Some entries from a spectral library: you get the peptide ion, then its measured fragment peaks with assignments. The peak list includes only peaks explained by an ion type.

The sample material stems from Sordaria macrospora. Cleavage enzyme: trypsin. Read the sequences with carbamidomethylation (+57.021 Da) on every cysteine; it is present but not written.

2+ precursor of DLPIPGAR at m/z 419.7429
70.066 21 immonium P
86.097 8 immonium L/I
175.119 3 y1
183.149 51 internal LP-CO
200.619 8 y4(2+)
201.123 60 a2
211.144 21 internal LP
229.118 8 b2
305.687 5 y6(2+)
326.170 4 b3
383.203 8 y4-NH3
400.230 100 y4
513.317 4 y5
610.366 41 y6
Confidence: high, 99%

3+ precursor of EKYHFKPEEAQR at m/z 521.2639
110.069 9 immonium H
120.081 5 immonium F
136.076 3 immonium Y
175.119 9 y1
199.107 4 internal PE-CO
227.103 5 internal PE
240.134 22 b2-H2O
257.139 8 internal HF-CO
273.136 5 internal YH-CO
276.170 9 internal FK
285.135 14 internal HF
301.129 25 internal YH
365.179 15 y6(2+)
374.215 12 y3
403.200 5 b3-H2O
408.214 5 b6-H2O(2+)
413.228 4 internal HFK
421.208 6 b3
448.197 11 internal YHF
503.258 26 y4
515.258 8 prec-H2O(3+)
540.258 13 b4-H2O
558.266 5 b4
571.292 11 y9(2+)
576.290 4 internal KYHF
614.294 3 y5-H2O
632.299 23 y5
652.823 10 y10(2+)
687.324 14 b5-H2O
705.333 3 b5
729.352 100 y6
815.418 5 b6-H2O
857.451 22 y7
1004.517 21 y8
Confidence: high, 99%

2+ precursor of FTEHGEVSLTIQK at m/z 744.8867
120.081 11 immonium F
129.102 33 y1-H2O
130.086 18 y1-NH3
147.113 32 y1
221.128 14 a2
231.113 21 b2-H2O
242.149 12 internal IQ
257.161 39 y2-H2O
258.145 66 y2-NH3
267.108 18 internal EH
275.171 42 y2
388.254 22 y3
487.230 24 a4
489.305 30 y4
515.224 19 b4
556.308 49 y10(2+)
572.244 10 b5
611.825 13 y11-H2O(2+)
689.420 32 y6
701.287 35 b6
735.886 18 prec-H2O(2+)
788.484 15 y7
800.360 46 b7
869.382 21 b8-H2O
887.391 20 b8
917.525 18 y8
974.552 100 y9
982.459 25 b9-H2O
1000.476 26 b9
1083.519 83 b10-H2O
1101.520 48 b10
1111.608 27 y10
1196.594 48 b11-H2O
1214.620 17 b11
1240.643 12 y11
1342.656 13 b12
Confidence: high, 99%

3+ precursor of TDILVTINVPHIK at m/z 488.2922
147.112 8 y1
185.165 20 internal LV-CO
189.087 19 a2
197.128 22 internal VP
199.181 17 internal IL-CO
201.123 15 internal VT
213.160 10 internal LV
217.082 36 b2
227.176 18 internal IL
235.119 40 internal PH
260.197 9 y2
330.165 29 b3
348.203 10 internal PHI
397.253 11 y3
427.291 16 internal ILVT
443.250 13 b4
494.309 100 y4
593.375 13 y5
690.392 10 y6-NH3
707.421 52 y6
820.506 20 y7
921.556 41 y8
1020.620 13 y9
Confidence: high, 99%